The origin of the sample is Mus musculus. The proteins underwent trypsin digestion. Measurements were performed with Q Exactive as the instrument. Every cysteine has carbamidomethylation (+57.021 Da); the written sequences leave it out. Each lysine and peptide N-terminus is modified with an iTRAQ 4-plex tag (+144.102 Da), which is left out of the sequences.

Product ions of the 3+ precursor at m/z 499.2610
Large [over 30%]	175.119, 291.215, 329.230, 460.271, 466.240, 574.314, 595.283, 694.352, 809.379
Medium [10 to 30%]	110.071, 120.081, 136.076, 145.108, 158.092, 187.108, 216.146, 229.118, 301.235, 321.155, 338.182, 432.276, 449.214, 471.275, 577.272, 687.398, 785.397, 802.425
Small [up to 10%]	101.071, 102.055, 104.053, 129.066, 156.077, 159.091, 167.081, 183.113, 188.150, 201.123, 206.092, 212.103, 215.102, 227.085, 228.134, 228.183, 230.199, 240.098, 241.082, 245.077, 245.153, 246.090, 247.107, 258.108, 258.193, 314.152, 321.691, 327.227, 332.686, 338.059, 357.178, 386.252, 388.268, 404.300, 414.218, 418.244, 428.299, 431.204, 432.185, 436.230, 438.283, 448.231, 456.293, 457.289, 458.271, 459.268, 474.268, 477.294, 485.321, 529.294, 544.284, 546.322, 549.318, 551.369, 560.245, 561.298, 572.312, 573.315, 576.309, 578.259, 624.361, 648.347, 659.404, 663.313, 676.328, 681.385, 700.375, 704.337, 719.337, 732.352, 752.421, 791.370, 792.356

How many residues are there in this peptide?
A total of 11 residues.

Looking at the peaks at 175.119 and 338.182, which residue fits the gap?
It works out to 163.063, which fits tyrosine (Y) (residue mass 163.063).

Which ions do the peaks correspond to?
y1 +R 175.12 | y2 +Y 338.18 | y3 +Q 466.24 | y4 +E 595.28 | y5 +V 694.35 | y6 +D 809.38 | b1 +A 216.15 | b2 +I 329.23 | b3 +M 460.27 | b4 +N 574.31 | b5 +L 687.40 | b6 +D 802.43 | y1-NH3 158.09 | y2-NH3 321.16 | y3-H2O 448.23 | y3-NH3 449.21 | y4-H2O 577.27 | y4-NH3 578.26 | y6-H2O 791.37 | y6-NH3 792.36 | b6-NH3 785.40 | a1 188.15 | a2 301.24 | a3 432.28 | a4 546.32 | a5 659.40 | DV-CO internal 187.11 | LD-CO internal 201.12 | DV internal 215.10 | NL internal 228.13 | LD internal 229.12 | EQ-H2O internal 240.10 | MN internal 246.09 | EQ internal 258.11 | VEQ internal 357.18 | Q immonium 101.07 | E immonium 102.06 | M immonium 104.05 | Y immonium 136.08 | tag ion 145.11

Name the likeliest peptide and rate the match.
AIMNLDVEQYR (very high, 99%)

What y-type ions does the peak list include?
y1, y2, y3, y4, y5 and y6.

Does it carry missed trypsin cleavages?
No missed cleavages.